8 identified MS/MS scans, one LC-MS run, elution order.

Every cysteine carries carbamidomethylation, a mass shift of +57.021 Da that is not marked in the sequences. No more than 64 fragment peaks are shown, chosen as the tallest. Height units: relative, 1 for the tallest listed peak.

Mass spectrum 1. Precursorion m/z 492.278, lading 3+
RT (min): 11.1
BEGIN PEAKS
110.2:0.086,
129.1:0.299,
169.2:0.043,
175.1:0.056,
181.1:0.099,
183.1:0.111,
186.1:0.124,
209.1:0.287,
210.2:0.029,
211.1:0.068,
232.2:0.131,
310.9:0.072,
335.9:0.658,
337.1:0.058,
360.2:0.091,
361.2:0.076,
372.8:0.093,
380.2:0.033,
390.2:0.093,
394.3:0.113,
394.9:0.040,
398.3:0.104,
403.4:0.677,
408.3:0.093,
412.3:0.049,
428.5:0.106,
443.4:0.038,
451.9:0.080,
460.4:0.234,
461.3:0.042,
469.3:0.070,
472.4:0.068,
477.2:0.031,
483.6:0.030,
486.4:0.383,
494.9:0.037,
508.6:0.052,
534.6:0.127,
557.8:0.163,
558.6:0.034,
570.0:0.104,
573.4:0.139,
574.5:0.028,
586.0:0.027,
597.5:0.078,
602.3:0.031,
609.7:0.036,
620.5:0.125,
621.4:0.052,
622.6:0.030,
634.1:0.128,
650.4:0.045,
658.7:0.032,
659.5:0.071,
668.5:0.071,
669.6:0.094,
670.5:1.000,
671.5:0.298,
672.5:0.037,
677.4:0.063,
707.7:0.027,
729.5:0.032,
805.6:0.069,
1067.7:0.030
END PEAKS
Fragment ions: 110.2 -> imm. H, 169.2 -> b3++, 175.1 -> y1, 181.1 -> a2 or y3++, 209.1 -> b2, 232.2 -> y2, 310.9 -> b6++, 335.9 -> y6++, 390.2 -> b4-H2O, 394.3 -> b8-H2O++, 403.4 -> b8++, 408.3 -> b4, 428.5 -> y8++, 451.9 -> b9++, 460.4 -> y4, 461.3 -> y4 iso1, 508.6 -> b10++, 534.6 -> y10++, 557.8 -> b11++, 570.0 -> y11++, 573.4 -> y5, 574.5 -> y5 iso1, 602.3 -> b6-H2O, 620.5 -> b6, 621.4 -> b6 iso1, 634.1 -> y12++, 659.5 -> b7-H2O, 669.6 -> y13++, 670.5 -> y6, 671.5 -> y6 iso1, 677.4 -> b7, 805.6 -> b8, 1067.7 -> y10
Candidate sequences:
1. HAKAPDGKPLVEGR 0.99

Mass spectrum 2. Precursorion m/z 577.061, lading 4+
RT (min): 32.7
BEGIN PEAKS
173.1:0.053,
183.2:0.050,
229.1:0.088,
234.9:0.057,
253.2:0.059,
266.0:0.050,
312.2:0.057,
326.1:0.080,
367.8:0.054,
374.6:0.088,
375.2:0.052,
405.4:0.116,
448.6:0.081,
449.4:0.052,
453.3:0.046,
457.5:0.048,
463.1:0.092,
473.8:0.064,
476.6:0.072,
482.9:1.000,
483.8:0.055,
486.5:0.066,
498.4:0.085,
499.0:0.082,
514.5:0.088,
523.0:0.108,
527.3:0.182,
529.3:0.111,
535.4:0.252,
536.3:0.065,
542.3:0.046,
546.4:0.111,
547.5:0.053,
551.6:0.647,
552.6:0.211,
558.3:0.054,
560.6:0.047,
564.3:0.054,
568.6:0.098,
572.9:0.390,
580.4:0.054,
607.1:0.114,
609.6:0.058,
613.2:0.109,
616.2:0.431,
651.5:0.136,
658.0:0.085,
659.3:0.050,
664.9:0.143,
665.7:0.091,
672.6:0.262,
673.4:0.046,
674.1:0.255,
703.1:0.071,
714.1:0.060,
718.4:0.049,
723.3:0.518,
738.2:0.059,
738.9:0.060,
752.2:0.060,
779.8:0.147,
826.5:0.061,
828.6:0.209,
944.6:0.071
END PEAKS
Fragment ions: 173.1 -> a2, 326.1 -> b6++, 374.6 -> b7++, 482.9 -> y8++, 529.3 -> b10-H2O++, 542.3 -> y4, 551.6 -> y9++, 572.9 -> prec-H2O++++, 580.4 -> b5, 616.2 -> y10++, 651.5 -> b6, 672.6 -> y11++, 723.3 -> y12++, 779.8 -> y13++
Candidate sequences:
1. SLNHQAPLTIEHPPVERNPR 0.90

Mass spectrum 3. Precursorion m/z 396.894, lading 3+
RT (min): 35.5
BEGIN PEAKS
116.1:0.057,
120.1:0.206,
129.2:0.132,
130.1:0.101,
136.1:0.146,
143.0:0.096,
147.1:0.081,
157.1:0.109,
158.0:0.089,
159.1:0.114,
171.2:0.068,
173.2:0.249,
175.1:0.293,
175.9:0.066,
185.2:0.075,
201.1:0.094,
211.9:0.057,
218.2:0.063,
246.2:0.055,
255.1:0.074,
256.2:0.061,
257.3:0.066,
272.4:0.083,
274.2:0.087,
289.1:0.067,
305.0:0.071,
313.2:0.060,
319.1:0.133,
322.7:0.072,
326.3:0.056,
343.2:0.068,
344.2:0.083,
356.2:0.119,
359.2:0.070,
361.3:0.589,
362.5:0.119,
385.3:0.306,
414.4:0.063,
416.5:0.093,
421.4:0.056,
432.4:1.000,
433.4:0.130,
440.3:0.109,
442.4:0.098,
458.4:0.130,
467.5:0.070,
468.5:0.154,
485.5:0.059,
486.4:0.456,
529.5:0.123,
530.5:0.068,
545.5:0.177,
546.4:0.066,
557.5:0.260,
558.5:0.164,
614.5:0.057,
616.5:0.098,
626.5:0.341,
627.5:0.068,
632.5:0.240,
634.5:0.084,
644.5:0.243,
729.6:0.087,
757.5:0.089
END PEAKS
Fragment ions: 257.3 -> y2-NH3, 274.2 -> y2, 361.3 -> y3, 385.3 -> b3, 414.4 -> y4-H2O, 432.4 -> y4, 433.4 -> y4 iso1, 458.4 -> b9++ or a4, 468.5 -> b4-H2O, 486.4 -> b4, 545.5 -> y5, 546.4 -> y5 iso1, 557.5 -> b5, 614.5 -> y6-H2O, 632.5 -> y6, 644.5 -> b6, 757.5 -> b7
Candidate sequences:
1. RIDTASLASVR 0.99

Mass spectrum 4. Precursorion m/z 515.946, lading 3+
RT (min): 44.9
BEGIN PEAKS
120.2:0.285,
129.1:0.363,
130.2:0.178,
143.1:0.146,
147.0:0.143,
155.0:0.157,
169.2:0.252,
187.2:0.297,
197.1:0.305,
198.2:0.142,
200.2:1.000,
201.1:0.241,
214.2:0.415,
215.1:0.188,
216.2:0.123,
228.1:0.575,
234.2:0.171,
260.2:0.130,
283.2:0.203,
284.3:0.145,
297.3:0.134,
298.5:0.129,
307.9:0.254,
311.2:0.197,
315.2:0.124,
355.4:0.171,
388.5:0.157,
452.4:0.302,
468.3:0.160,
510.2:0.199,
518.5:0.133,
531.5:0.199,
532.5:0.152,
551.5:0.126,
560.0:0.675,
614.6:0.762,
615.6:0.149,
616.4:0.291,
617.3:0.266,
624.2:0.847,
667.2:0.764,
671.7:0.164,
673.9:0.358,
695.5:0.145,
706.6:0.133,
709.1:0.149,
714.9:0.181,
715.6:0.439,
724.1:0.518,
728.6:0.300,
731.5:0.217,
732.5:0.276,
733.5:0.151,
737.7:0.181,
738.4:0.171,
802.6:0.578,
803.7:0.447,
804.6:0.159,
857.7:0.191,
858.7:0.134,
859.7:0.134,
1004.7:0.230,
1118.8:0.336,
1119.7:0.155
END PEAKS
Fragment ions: 120.2 -> imm. F, 214.2 -> b2, 260.2 -> y2, 297.3 -> b3-H2O, 307.9 -> y5++, 315.2 -> b3, 388.5 -> y3, 510.2 -> prec-H2O+++, 560.0 -> y9++, 614.6 -> y5, 615.6 -> y5 iso1, 616.4 -> y10++, 667.2 -> y11++, 724.1 -> y12++, 728.6 -> y6, 857.7 -> y7, 858.7 -> y7 iso1, 1004.7 -> y8, 1118.8 -> y9, 1119.7 -> y9 iso1
Candidate sequences:
1. VNTINFENPEKIK 0.99

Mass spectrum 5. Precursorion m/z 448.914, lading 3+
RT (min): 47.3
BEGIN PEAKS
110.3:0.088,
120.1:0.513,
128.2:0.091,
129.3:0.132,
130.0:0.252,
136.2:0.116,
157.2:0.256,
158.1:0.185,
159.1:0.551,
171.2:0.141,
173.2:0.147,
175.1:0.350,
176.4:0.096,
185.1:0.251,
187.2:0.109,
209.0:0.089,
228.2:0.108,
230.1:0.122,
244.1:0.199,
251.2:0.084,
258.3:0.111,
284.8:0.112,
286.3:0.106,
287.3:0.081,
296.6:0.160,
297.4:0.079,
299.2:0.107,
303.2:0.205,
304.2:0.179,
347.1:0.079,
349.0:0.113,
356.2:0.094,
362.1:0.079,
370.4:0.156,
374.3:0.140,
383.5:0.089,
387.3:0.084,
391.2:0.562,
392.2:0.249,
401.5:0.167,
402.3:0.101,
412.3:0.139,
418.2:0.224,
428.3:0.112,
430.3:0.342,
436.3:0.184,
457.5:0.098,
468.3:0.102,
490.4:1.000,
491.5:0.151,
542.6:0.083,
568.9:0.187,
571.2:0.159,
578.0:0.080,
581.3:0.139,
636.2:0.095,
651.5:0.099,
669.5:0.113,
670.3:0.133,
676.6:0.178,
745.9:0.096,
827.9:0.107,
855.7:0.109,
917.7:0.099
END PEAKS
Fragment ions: 157.2 -> a2, 159.1 -> imm. W, 175.1 -> y1, 185.1 -> b2, 304.2 -> y2, 374.3 -> y6++, 391.2 -> y3, 428.3 -> b4 or b8++, 490.4 -> y4, 491.5 -> y4 iso1, 581.3 -> y10++ or b6-NH3
Candidate sequences:
1. AIDKAVAWVSER 0.99

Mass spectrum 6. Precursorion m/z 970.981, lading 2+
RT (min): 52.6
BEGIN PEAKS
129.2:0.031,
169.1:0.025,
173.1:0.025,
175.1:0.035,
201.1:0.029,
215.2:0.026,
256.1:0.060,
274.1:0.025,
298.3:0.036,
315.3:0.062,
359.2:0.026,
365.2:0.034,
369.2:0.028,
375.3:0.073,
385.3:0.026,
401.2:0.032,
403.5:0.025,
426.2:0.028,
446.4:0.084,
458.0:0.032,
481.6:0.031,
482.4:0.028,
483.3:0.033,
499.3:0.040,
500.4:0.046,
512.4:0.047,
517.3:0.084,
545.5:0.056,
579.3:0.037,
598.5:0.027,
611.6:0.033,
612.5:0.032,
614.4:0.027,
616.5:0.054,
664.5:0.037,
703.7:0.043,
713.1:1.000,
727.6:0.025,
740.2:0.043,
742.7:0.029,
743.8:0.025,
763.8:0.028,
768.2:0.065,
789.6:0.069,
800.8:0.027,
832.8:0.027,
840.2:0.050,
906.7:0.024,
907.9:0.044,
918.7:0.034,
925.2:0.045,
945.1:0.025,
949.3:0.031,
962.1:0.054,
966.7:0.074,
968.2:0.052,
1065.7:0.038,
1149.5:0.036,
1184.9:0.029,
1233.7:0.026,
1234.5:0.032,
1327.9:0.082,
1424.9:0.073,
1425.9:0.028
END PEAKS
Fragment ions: 385.3 -> b4-H2O, 446.4 -> y4, 499.3 -> b5-H2O, 500.4 -> b5-NH3, 517.3 -> b5, 545.5 -> y5, 598.5 -> y6-H2O, 614.4 -> b6, 616.5 -> y6, 664.5 -> y12++, 713.1 -> y13++, 962.1 -> prec-H2O++, 1327.9 -> y12, 1424.9 -> y13, 1425.9 -> y13 iso1
Candidate sequences:
1. TTAENPPQEEDLAVATVR 0.98

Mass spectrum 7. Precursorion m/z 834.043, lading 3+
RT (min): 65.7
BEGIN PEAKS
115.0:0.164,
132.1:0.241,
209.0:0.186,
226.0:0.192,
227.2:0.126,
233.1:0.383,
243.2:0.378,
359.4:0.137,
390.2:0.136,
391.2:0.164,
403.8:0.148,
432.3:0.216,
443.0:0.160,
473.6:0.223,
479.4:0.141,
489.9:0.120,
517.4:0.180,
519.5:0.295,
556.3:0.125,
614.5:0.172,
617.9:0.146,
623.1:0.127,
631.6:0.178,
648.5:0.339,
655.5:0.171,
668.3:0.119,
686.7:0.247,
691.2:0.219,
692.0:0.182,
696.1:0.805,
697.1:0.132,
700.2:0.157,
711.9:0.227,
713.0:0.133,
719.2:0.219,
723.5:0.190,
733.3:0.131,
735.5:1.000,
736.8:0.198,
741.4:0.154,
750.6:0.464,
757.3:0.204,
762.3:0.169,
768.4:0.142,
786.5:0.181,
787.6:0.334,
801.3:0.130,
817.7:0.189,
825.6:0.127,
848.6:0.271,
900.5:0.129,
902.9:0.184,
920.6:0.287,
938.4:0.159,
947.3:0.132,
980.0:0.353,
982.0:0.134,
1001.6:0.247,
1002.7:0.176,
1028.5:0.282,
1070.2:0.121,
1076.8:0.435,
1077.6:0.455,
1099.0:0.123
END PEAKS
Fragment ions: 432.3 -> y3, 519.5 -> y4, 631.6 -> b11++, 648.5 -> y5, 696.1 -> b12++, 735.5 -> y6, 750.6 -> y12++, 801.3 -> y13++ or y20+++, 848.6 -> y7, 900.5 -> b8, 1001.6 -> b9, 1002.7 -> b9 iso1, 1099.0 -> b19++
Candidate sequences:
1. VPTREEGMTPYEMMLSESQER 0.99

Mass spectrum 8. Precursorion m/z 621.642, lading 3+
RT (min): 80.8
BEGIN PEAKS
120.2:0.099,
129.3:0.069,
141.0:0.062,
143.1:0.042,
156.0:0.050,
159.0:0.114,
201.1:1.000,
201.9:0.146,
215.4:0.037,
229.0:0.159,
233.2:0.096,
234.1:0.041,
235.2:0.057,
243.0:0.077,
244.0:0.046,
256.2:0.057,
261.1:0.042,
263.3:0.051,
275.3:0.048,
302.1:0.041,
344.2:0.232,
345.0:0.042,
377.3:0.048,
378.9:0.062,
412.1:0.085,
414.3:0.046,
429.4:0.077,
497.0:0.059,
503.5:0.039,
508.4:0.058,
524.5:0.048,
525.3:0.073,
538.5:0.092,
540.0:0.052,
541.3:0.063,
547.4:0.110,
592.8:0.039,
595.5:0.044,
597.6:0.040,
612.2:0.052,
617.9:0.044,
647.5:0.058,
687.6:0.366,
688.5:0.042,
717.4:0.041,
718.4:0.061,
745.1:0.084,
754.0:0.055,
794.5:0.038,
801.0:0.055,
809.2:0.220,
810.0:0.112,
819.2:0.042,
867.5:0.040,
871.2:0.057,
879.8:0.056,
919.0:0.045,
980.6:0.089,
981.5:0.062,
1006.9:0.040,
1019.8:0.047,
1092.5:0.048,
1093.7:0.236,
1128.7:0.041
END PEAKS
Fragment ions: 159.0 -> imm. W, 201.1 -> a2, 229.0 -> b2, 275.3 -> y2, 344.2 -> y5++, 429.4 -> b7++, 538.5 -> y9-H2O++, 547.4 -> y9++, 687.6 -> y5, 688.5 -> y5 iso1, 745.1 -> y12-H2O++, 754.0 -> y12++, 809.2 -> y13-H2O++, 1093.7 -> y9
Candidate sequences:
1. DIQNWISTSMPEWKK 0.90

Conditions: The sample was sourced from Methylorubrum extorquens PA1. Digestion was done with trypsin. Recorded with HCD fragmentation (instrument: Orbitrap Fusion). Low-resolution MS/MS; allow 0.5 m/z on fragment masses.